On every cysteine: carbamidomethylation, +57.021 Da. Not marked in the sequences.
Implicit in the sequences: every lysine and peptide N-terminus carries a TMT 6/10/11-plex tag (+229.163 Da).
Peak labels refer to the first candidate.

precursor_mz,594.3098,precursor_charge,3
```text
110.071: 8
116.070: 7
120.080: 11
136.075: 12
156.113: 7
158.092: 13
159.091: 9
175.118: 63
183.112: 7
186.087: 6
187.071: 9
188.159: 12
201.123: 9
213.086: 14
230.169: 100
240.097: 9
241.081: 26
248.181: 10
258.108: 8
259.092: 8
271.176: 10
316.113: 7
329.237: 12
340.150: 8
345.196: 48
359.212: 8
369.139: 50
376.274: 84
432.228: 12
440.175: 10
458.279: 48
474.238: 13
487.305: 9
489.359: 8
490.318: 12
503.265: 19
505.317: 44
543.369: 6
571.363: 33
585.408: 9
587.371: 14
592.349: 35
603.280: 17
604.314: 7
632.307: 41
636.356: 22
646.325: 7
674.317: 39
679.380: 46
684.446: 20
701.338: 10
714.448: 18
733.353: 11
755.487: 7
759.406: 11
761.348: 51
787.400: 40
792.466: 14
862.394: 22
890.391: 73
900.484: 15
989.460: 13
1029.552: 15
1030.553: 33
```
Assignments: 230.169 = cleaved tag, 345.196 = b1, 376.274 = y1, 432.228 = b2, 487.305 = y2-H2O, 503.265 = b3, 505.317 = y2, 592.349 = y3, 604.314 = a4, 632.307 = b4, 679.380 = y4, 733.353 = a5, 761.348 = b5, 792.466 = y5, 862.394 = a6, 890.391 = b6, 989.460 = b7
Hits:
1. N[Deamidated]SAEEEVLSSEK	almost certain
Calculated mass: 1779.9144 Da; Bond coverage: 11 of 11; Protein match: PHD finger protein 14 (PHF14, O94880); Stretches of unproven order: none

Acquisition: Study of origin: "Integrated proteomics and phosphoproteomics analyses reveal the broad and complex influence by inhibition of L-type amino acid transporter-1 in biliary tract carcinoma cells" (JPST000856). Source organism: Homo sapiens. Sample details: strain: KKU-213; material: biliary tract cancer cells; extract: whole proteome. Proteins were digested with trypsin. For these measurements the instrument was Q Exactive.